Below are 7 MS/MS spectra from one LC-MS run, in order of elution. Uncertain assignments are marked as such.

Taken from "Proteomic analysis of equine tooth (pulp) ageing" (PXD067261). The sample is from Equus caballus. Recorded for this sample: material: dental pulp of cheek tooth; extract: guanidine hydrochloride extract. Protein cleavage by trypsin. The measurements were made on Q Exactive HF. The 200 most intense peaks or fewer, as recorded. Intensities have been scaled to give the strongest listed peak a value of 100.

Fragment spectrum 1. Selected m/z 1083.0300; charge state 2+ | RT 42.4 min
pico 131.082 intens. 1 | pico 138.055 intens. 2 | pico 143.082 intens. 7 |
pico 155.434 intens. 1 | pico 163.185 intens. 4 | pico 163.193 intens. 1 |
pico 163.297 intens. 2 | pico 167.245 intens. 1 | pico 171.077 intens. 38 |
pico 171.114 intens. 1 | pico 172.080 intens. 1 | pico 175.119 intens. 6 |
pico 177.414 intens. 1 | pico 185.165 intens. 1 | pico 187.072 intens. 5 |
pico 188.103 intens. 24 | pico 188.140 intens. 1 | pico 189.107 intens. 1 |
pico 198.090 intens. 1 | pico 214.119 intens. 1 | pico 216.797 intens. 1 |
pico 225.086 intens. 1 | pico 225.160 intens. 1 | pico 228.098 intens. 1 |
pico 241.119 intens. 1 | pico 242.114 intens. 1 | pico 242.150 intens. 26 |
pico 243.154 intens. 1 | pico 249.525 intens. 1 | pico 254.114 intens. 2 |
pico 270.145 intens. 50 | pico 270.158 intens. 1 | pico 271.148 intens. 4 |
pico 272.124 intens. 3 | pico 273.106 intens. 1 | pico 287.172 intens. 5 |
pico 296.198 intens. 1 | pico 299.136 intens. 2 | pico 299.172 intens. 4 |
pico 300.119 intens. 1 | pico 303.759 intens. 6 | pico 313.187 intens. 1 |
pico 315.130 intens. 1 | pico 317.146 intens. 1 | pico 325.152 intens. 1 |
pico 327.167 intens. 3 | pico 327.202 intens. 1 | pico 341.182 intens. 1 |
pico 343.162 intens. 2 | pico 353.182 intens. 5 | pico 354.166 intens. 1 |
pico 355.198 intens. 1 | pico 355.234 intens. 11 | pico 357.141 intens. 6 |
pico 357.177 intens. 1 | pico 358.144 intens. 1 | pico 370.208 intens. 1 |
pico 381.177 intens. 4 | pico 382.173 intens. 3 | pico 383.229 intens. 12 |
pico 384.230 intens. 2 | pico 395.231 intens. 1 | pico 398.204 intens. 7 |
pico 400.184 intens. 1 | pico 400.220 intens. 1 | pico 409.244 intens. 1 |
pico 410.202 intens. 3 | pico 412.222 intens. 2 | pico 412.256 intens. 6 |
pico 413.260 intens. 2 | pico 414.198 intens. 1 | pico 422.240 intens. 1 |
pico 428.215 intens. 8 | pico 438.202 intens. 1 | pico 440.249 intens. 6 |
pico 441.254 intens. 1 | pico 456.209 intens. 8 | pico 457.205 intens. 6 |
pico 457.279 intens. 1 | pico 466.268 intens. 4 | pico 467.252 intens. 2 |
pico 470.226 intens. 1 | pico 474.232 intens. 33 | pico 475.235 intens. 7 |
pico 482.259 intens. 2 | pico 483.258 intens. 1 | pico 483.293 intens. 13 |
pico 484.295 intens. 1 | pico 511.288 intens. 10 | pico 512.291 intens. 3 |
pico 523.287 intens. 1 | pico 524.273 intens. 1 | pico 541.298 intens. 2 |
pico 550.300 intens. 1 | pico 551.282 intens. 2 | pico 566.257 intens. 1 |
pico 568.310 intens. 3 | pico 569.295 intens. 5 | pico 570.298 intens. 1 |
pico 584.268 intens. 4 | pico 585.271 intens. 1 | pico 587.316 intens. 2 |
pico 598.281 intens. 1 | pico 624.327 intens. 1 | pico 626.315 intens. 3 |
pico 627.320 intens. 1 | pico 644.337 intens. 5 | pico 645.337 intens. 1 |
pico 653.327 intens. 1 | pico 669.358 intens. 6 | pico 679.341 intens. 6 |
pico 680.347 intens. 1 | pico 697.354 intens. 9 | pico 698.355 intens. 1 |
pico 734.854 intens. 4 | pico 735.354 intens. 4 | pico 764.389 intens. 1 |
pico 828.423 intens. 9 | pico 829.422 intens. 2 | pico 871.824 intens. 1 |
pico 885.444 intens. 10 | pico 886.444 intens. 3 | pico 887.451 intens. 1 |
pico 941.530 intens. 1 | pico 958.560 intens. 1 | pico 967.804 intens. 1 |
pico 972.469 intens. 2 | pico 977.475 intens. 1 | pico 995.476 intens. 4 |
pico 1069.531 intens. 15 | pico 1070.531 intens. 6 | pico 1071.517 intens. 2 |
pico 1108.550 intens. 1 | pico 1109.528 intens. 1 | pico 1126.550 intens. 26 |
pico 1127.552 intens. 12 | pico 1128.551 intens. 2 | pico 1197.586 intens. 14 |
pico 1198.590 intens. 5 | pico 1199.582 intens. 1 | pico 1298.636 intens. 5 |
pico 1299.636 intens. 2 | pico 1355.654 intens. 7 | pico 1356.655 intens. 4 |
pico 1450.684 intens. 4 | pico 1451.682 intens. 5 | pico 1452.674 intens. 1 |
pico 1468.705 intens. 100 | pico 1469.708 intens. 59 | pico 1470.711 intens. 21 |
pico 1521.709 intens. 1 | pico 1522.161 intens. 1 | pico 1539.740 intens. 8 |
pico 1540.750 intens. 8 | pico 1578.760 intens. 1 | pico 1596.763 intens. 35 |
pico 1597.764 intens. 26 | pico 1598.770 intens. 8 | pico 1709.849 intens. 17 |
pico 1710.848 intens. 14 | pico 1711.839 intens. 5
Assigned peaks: internal P[Oxidation]G-28 at 143.082; internal P[Oxidation]G at 171.077; internal LG at 171.114; internal P[Oxidation]G M+1 at 172.080; y1 at 175.119; b2 at 187.072; internal GAP[Oxidation] at 242.114; internal LGA at 242.150; internal LGA M+1 at 243.154; internal P[Oxidation]GV at 270.145; internal P[Oxidation]GV M+1 at 271.148; a3 at 272.124; internal GAP[Oxidation]G at 299.136; b3 at 300.119; internal TAGP at 327.167; internal GVLG at 327.202; internal GLP[Oxidation]G at 341.182; internal AP[Oxidation]GT at 343.162; internal LGAP[Oxidation] at 355.198; b4 at 357.141; b4 M+1 at 358.144; internal P[Oxidation]GVL at 383.229; internal P[Oxidation]GVL M+1 at 384.230; internal P[Oxidation]GTAG at 400.184; a5 at 428.215; b5-18 at 438.202; internal P[Oxidation]GVLG at 440.249; internal P[Oxidation]GVLG M+1 at 441.254; b5 at 456.209; y4-17 at 457.205; y4 at 474.232; y4 M+1 at 475.235; internal P[Oxidation]GVLGA at 511.288; internal P[Oxidation]GVLGA M+1 at 512.291; a6 at 541.298; b6-18 at 551.282; b6 at 569.295; b6 M+1 at 570.298; y5 at 587.316; b7 at 626.315; b7 M+1 at 627.320; y6 at 644.337; y6 M+1 at 645.337; a8 at 669.358; b8-18 at 679.341; b8-18 M+1 at 680.347; b8 at 697.354; b8 M+1 at 698.355; y16^2 at 734.854; y16^2 M+1 at 735.354; y8 at 828.423; y8 M+1 at 829.422; y9 at 885.444; y9 M+1 at 886.444; y9 M+2 at 887.451; y10 at 972.469; y11 at 1069.531; y11 M+1 at 1070.531; y12-18 at 1108.550; y12-17 at 1109.528; y12 at 1126.550; y12 M+1 at 1127.552; y12 M+2 at 1128.551; y13 at 1197.586; y13 M+1 at 1198.590; y14 at 1298.636; y14 M+1 at 1299.636; y15 at 1355.654; y15 M+1 at 1356.655; y16-18 at 1450.684; y16-17 at 1451.682; y16-17 M+1 at 1452.674; y16 at 1468.705; y16 M+1 at 1469.708; y16 M+2 at 1470.711; b18 at 1521.709; y17 at 1539.740; y17 M+1 at 1540.750; y18 at 1596.763; y18 M+1 at 1597.764; y18 M+2 at 1598.770; y19 at 1709.849; y19 M+1 at 1710.848; y19 M+2 at 1711.839
Best candidate: GEP[Oxidation]GVLGAP[Oxidation]GTAGPSGPSGLP[Oxidation]GER
How sure: 75%
Neutral mass: 2164.045 Da

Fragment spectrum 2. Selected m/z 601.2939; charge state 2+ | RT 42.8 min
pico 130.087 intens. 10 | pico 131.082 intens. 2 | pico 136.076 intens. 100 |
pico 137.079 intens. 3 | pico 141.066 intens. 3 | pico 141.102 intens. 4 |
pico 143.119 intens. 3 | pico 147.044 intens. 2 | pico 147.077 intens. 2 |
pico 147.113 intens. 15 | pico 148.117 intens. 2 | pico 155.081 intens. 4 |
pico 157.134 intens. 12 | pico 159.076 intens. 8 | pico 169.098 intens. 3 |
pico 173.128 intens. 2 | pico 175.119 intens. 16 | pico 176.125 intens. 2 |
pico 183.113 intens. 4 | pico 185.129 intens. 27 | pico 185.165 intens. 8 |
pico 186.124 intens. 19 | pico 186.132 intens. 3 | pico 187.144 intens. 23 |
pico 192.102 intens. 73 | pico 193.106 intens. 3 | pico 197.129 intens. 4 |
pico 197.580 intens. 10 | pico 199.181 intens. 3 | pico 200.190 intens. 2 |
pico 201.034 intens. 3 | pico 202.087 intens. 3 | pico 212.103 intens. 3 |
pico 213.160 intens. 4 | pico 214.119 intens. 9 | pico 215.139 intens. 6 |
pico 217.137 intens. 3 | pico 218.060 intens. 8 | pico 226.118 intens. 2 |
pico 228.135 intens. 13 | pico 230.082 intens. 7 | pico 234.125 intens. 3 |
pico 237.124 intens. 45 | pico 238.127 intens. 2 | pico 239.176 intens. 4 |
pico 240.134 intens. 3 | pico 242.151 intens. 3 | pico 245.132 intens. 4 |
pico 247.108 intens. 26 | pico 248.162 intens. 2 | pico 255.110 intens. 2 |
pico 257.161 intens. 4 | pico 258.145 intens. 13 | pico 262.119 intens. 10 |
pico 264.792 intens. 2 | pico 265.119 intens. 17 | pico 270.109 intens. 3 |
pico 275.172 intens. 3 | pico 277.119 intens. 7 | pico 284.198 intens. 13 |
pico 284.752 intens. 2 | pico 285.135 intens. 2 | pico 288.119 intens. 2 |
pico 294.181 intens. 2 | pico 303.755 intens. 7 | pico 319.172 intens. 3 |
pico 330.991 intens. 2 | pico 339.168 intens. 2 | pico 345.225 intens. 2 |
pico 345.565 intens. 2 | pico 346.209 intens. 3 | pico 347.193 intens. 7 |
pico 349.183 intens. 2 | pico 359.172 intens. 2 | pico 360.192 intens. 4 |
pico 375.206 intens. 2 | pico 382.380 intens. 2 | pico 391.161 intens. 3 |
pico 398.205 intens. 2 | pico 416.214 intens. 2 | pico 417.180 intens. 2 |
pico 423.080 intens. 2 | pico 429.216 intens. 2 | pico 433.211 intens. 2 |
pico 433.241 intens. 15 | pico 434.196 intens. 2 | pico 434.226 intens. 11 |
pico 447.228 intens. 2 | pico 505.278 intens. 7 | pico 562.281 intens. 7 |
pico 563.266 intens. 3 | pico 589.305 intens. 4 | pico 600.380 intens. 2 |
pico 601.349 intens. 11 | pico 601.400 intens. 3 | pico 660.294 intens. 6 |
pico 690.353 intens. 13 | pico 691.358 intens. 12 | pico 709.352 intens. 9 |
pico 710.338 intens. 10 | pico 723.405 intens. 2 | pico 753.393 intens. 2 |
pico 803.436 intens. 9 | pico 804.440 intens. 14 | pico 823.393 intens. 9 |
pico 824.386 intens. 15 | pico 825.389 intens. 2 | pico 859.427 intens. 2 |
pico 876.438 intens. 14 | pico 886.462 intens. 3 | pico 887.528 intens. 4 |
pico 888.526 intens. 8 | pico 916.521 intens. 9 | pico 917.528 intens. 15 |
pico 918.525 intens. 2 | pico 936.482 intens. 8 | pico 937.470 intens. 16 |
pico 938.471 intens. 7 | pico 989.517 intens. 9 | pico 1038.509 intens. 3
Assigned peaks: y1-17 at 130.087; Imm-Y at 136.076; Imm-Y M+1 at 137.079; y1 at 147.113; y1 M+1 at 148.117; a2 at 237.124; a2 M+1 at 238.127; b2-18 at 247.108; y2-18 at 257.161; y2-17 at 258.145; b2 at 265.119; internal ESA-18 at 270.109; y2 at 275.172; internal ESA at 288.119; y3 at 346.209; b3-18 at 360.192; y4-17 at 416.214; y4 at 433.241; y5 at 562.281; y6 at 709.352; y7 at 824.386; y7 M+1 at 825.389; y8 at 937.470; y8 M+1 at 938.471; y9 at 1038.509
Best candidate: YTLN[Deamidated]FESAQK
How sure: 95%
Molecular formula: C54H80N12O19 | Theoretical neutral mass: 1200.5663 Da | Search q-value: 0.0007 | Neutral mass: 1200.573 Da

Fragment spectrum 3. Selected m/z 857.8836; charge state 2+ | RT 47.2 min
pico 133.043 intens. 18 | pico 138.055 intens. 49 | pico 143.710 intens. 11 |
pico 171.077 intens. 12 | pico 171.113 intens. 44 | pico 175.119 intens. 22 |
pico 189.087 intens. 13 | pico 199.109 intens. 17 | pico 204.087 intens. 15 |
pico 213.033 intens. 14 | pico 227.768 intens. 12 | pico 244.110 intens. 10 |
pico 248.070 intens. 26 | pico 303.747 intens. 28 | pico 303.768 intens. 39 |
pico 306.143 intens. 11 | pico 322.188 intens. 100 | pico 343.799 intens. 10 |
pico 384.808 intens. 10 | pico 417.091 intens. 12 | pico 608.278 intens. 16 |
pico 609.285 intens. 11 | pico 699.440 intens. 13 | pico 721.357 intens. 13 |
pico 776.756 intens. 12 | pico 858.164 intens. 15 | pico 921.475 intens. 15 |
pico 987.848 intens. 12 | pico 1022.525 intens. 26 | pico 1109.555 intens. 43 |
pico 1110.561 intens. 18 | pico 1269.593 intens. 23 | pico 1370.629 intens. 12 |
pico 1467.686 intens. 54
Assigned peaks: Imm-C(cam) at 133.043; internal ST-18 at 171.077; internal PT-28 at 171.113; y1 at 175.119; internal ST at 189.087; internal PT at 199.109; b2 at 248.070; y2 at 322.188; y5 at 608.278; y5 M+1 at 609.285; y6 at 721.357; y8 at 921.475; y9 at 1022.525; y10 at 1109.555; y10 M+1 at 1110.561; y11 at 1269.593; y12 at 1370.629; y13 at 1467.686
Best candidate: SC[Carbamidomethyl]PTC[Carbamidomethyl]STSLLNGDFR
How sure: 99%
Molecular formula: C69H111N21O26S2 | Theoretical neutral mass: 1713.7451 Da | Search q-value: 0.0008 | Neutral mass: 1713.753 Da | Termini: one end was not made by the enzyme

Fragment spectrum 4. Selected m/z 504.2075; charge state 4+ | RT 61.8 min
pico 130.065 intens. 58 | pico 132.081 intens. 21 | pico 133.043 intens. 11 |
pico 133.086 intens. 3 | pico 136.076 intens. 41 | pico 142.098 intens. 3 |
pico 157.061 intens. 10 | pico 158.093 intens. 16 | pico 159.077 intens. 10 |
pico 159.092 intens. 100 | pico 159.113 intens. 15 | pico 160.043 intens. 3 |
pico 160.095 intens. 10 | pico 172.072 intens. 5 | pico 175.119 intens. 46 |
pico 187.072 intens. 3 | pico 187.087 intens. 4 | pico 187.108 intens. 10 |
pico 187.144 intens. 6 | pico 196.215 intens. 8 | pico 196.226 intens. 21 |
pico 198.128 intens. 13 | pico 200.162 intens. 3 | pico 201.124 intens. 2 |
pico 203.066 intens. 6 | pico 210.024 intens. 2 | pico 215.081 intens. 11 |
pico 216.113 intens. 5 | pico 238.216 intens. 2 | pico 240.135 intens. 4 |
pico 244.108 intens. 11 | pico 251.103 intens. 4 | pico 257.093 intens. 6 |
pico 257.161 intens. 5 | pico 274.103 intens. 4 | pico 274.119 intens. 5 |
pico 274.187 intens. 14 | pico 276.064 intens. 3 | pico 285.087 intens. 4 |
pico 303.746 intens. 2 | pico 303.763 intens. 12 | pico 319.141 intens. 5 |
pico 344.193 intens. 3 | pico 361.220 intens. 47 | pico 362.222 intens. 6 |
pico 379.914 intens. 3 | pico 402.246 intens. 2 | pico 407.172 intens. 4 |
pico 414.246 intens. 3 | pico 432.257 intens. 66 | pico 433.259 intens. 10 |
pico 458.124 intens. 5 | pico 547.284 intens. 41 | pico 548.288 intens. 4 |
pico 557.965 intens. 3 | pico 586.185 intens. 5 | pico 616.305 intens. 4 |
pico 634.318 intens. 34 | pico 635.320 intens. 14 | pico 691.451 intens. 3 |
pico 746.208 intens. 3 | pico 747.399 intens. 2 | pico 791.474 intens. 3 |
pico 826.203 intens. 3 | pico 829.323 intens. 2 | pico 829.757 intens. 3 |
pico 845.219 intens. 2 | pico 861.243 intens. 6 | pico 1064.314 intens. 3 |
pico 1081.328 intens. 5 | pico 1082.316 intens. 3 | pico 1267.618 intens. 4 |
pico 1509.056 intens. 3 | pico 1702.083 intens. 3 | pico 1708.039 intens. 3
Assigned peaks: Imm-C(cam) at 133.043; Imm-Y at 136.076; y1-17 at 158.093; internal AS at 159.077; Imm-W at 159.092; internal SV-28 at 159.113; Imm-W M+1 at 160.095; b2 at 172.072; y1 at 175.119; internal DA at 187.072; internal SV at 187.108; internal LS at 201.124; internal SD at 203.066; internal GW-28 at 216.113; internal GW at 244.108; y2-17 at 257.161; internal SDA at 274.103; y2 at 274.187; internal C[Carbamidomethyl]D at 276.064; b3 at 319.141; y3-17 at 344.193; y3 at 361.220; y3 M+1 at 362.222; internal YGW at 407.172; y4-18 at 414.246; y4 at 432.257; y4 M+1 at 433.259; b4 at 458.124; y5 at 547.284; y5 M+1 at 548.288; b5 at 586.185; y6-18 at 616.305; y6 at 634.318; y6 M+1 at 635.320; y7 at 747.399; b7 at 861.243; b9 at 1081.328
Best candidate: NGFDQC[Carbamidomethyl]DYGWLSDASVR + an aluminium ion in place of three protons (+23.958 Da) (site open)
How sure: 90%
Neutral mass: 2012.801 Da

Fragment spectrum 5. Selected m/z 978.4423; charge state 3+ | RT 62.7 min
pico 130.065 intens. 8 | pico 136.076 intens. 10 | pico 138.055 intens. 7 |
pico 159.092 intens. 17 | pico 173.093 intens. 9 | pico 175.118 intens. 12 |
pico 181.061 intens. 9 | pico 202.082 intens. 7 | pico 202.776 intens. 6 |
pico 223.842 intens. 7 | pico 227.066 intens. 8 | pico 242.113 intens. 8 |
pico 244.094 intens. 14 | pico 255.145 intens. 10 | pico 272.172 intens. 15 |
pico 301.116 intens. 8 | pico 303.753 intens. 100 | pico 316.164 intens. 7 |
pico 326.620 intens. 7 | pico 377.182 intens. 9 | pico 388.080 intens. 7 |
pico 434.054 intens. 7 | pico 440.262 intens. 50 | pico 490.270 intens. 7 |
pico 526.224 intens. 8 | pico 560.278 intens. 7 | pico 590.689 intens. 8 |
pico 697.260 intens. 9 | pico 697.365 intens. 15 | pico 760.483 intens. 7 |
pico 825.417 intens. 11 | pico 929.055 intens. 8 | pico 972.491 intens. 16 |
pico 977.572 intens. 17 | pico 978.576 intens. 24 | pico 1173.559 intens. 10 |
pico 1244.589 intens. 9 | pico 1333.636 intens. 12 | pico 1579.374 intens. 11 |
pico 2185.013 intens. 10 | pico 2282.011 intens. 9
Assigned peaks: y1 at 175.118; b2-17 at 227.066; b2 at 244.094; y2-17 at 255.145; y2 at 272.172; b3 at 301.116; internal PFA at 316.164; y4 at 440.262; y6 at 697.365; y7 at 825.417; y8 at 972.491; y10 at 1173.559; y11 at 1244.589
Best candidate: DQGEAGADEEPFALGAEASNFQQEPAPR at M+2
How sure: 90%
Molecular formula: C124H183N35O48 | Theoretical neutral mass: 2930.2955 Da | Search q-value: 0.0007 | Neutral mass: 2932.305 Da (M+2 peak)

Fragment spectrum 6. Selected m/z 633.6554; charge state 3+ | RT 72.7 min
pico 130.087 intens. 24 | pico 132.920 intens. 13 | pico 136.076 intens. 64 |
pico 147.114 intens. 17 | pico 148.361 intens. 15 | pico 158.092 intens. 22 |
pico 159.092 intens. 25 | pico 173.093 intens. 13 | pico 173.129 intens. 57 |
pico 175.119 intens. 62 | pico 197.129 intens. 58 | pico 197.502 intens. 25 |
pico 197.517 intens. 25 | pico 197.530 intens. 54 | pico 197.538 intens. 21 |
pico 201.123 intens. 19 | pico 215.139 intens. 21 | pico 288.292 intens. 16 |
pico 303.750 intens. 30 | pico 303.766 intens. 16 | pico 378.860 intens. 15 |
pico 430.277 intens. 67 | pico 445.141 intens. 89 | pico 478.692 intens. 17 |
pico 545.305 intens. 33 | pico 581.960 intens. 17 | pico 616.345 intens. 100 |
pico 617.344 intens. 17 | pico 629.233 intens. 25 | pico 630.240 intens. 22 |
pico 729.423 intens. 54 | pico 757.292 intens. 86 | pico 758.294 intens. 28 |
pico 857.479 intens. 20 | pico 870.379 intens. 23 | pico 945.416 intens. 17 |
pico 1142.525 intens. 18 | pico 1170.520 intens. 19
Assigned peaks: y1-17 at 158.092; internal TA at 173.093; y1 at 175.119; internal LT-18 at 197.129; internal LT at 215.139; y4 at 430.277; y5 at 545.305; y6 at 616.345; y6 M+1 at 617.344; b5 at 629.233; y7 at 729.423; b6 at 757.292; b6 M+1 at 758.294; y8 at 857.479; b7 at 870.379; a10 at 1142.525; b10 at 1170.520
Best candidate: C[Pyro-carbamidomethyl]DRVDQLTAQLADLAAR
How sure: 70%
Neutral mass: 1897.944 Da

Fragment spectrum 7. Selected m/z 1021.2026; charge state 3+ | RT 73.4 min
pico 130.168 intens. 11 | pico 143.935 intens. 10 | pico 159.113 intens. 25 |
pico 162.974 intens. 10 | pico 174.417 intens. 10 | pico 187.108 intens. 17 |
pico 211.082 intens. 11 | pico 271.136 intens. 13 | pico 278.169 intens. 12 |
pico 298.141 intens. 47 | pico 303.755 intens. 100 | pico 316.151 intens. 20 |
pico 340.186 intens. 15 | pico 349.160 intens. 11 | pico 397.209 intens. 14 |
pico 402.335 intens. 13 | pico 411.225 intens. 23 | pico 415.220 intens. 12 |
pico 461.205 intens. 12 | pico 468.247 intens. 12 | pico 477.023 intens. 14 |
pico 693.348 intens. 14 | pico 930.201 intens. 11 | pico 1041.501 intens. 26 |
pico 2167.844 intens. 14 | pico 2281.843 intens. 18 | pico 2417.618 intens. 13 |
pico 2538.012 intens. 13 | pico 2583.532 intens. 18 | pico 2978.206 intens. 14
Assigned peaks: a2 at 159.113; b2 at 187.108; b3-18 at 298.141; b3 at 316.151; internal PEL at 340.186; internal PNH at 349.160; b4-18 at 397.209; internal APEL at 411.225; b4 at 415.220; internal PFES at 461.205; y6 at 693.348; y9 at 1041.501
Best candidate: SVEVVAPELPAEIPSSTVTLPNHPFESTI at M+1
How sure: 60%
Neutral mass: 3060.586 Da (M+1 peak)